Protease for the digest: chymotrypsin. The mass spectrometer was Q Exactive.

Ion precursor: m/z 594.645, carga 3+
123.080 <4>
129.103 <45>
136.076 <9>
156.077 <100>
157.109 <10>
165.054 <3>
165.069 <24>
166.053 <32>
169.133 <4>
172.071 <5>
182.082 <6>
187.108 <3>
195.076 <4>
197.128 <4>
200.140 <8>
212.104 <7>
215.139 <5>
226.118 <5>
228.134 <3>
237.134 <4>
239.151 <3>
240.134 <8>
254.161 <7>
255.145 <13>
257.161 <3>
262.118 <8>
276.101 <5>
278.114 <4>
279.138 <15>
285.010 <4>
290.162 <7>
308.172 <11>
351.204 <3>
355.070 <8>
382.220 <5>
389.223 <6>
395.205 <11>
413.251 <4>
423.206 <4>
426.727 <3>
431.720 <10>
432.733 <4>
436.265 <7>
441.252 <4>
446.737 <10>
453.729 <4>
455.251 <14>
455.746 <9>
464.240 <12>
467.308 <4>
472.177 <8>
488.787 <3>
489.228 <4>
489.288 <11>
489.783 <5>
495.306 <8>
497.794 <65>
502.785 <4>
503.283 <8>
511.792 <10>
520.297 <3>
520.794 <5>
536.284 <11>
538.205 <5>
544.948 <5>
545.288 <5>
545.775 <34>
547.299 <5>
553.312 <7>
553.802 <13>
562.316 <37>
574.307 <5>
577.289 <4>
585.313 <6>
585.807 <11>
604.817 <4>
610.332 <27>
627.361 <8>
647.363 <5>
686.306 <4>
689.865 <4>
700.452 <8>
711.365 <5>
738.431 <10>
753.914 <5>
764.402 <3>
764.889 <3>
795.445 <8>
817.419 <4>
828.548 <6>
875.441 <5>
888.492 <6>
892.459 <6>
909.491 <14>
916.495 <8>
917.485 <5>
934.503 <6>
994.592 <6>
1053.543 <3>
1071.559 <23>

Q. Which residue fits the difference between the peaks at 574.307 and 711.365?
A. Gap of 137.058 observed, consistent with residue mass 137.059 for histidine (H).

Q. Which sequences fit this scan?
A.
#1 M[Oxidation]QKGIHPVYREATVH (prob. 0.99)

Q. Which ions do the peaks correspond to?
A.
* 136.076 = immonium Y
* 156.077 = y1
* 212.104 = b2-CH4SO
* 237.134 = y2-H2O
* 255.145 = y2
* 276.101 = b2
* 279.138 = b5-NH3 2+
* 308.172 = int(GIH)
* 436.265 = int(KGIH)
* 536.284 = y9 2+
* 574.307 = b5
* 604.817 = y10 2+
* 647.363 = b6-CH4SO
* 689.865 = y12 2+
* 711.365 = b6
* 753.914 = y13 2+
* 764.402 = b13 2+
* 875.441 = y7
* 1053.543 = y9-H2O
* 1071.559 = y9

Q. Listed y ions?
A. y1, y2, y7, y9, y10, y12 and y13.

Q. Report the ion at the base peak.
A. For m/z 156.077, the assignment is y1: the last residue (H), charge 1+.